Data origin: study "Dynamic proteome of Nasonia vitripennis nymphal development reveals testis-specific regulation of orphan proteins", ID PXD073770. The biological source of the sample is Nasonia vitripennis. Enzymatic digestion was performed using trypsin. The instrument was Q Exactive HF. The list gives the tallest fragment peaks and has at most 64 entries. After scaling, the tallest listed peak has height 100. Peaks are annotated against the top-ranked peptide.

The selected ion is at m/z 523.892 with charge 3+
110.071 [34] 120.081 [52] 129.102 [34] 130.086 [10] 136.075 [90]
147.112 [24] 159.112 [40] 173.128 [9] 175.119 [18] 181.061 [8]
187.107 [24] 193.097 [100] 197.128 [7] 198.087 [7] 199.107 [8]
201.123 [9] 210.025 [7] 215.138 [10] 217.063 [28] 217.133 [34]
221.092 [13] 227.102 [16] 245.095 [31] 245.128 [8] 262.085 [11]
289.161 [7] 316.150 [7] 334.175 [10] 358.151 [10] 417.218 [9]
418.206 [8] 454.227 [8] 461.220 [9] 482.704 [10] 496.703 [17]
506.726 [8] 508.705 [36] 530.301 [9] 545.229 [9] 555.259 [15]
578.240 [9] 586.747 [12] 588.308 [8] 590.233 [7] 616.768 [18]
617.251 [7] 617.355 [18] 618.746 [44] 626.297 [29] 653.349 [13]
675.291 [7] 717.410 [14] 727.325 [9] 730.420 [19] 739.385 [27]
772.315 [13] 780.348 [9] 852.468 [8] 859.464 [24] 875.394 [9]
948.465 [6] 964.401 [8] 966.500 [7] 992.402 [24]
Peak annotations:
* 110.07 = immonium H
* 120.08 = immonium F
* 136.08 = immonium Y
* 193.10 = a2
* 221.09 = b2
* 334.18 = y3
* 358.15 = GYH internal
* 496.70 = b9++
* 545.23 = b10++
* 578.24 = b5
* 617.25 = b6-H2O
* 618.75 = b11++
* 675.29 = y12++
* 964.40 = a9
* 992.40 = b9
ID: GYGYHGYGHPM(+15.99)PFA
Assignment confidence: low